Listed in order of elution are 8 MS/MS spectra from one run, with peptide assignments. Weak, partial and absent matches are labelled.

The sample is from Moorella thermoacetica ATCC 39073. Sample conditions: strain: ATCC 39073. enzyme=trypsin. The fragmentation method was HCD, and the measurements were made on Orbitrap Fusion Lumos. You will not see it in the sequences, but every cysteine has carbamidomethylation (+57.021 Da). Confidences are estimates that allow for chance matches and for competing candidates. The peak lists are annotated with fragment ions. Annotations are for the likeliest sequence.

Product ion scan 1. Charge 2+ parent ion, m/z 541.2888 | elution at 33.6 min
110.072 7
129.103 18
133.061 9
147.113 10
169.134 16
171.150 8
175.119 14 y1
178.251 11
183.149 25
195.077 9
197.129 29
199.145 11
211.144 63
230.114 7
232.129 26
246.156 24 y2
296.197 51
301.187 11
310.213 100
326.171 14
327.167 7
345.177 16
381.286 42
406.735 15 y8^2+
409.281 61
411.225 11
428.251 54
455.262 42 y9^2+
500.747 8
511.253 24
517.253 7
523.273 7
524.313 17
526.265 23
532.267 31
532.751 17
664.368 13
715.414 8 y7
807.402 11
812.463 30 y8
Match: GDPPALVADAR [80%]
Neutral mass: 1080.563 Da

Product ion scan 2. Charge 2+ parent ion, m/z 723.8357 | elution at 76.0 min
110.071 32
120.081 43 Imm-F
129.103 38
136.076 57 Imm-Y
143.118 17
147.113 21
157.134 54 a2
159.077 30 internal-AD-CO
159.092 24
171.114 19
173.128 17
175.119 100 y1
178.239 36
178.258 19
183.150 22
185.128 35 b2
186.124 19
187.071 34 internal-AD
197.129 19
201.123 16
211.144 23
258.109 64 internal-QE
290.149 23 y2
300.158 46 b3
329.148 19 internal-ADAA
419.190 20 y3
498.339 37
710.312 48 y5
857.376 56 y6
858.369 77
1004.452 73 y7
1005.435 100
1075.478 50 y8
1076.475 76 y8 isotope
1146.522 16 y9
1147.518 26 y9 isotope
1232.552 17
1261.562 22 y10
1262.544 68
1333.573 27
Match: LADAAFFYQEDR via the M+1 peak [40%]; alternatively LADAAFFYQ[+0.9840]EDR [10%]
Deamidation and a 13C precursor both add about 1 Da.
Neutral mass: 1445.657 Da (M+1 peak)

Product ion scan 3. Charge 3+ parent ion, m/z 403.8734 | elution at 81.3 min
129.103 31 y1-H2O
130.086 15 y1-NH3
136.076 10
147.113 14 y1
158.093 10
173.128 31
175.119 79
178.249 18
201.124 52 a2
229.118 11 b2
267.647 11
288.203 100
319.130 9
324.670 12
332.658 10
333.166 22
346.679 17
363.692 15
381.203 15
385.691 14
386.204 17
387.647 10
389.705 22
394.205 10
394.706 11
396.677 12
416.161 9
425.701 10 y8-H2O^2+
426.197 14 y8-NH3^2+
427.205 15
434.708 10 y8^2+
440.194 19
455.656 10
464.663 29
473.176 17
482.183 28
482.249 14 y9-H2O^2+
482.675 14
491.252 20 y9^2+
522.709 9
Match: DILAGEIEAIK with a calcium ion in place of two protons (+37.947 Da) (unlocalised) [35%]
Neutral mass: 1208.598 Da

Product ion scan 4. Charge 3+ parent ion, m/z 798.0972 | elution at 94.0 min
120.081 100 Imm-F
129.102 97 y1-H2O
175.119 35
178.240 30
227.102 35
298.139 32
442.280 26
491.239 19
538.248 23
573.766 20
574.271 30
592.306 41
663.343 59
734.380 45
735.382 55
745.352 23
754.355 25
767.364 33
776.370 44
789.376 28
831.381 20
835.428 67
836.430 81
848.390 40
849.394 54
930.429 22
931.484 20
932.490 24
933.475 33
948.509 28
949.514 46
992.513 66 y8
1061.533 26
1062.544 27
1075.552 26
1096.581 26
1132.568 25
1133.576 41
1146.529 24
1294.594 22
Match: KIPGAM[+15.9949]VTELDKVPDMFLELK via the M+2 peak [60%]
Neutral mass: 2391.270 Da (M+2 peak)

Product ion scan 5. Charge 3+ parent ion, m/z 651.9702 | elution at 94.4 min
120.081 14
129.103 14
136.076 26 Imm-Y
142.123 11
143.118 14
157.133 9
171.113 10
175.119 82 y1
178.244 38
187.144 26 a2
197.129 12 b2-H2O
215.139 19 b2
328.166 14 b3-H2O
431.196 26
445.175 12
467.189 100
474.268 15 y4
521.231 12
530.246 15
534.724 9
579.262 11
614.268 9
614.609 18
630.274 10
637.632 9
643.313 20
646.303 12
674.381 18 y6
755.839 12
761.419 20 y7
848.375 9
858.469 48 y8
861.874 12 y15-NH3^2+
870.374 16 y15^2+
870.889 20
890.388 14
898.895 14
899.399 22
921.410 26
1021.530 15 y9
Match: ITMVTAYDYPSSLLADR plus a calcium ion in place of two protons (+37.947 Da), site not determined [40%]
Neutral mass: 1952.889 Da

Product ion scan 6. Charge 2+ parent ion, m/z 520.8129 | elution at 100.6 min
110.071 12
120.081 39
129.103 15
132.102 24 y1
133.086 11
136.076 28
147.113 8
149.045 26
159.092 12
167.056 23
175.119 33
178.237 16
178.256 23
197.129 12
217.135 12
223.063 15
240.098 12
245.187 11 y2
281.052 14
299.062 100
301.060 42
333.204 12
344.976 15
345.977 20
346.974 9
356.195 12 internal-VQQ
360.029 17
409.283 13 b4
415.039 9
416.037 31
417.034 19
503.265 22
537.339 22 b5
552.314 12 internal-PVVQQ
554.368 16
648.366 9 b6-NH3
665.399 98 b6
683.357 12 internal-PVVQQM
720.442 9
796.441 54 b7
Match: LPVVQQMIL [98%]
Chemical formula: C48H85N11O12S | Monoisotopic mass: 1039.6100 Da | Neutral mass: 1039.611 Da

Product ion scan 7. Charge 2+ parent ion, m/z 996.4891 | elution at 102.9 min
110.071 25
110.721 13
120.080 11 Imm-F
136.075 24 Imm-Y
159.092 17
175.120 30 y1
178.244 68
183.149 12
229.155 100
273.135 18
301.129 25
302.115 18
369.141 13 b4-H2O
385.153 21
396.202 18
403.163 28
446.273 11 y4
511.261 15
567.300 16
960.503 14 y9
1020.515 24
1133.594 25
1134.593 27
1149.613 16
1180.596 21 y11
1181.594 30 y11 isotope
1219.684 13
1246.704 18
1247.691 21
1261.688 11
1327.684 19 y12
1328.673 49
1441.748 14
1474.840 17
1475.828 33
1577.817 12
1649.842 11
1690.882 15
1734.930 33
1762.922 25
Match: EAADYIFGYTIANDVTAR via the M+2 peak [85%]
Chemical formula: C89H132N22O30 | Monoisotopic mass: 1988.9480 Da | Neutral mass: 1990.964 Da (M+2 peak)

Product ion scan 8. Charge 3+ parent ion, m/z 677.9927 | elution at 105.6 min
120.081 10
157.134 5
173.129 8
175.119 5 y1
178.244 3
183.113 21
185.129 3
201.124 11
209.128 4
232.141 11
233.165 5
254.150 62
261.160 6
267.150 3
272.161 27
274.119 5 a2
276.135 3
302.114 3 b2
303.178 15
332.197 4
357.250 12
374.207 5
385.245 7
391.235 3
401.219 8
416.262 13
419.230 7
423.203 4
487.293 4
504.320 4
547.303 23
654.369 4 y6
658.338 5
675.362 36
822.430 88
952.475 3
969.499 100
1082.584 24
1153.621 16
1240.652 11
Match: DWIDNDLENYVASLHAR via the M+1 peak [30%]; alternatively AGMGYCGAHNIAELQARGR [5%]
More than one peptide fits the precursor and some of the fragments.
Neutral mass: 2030.956 Da (M+1 peak)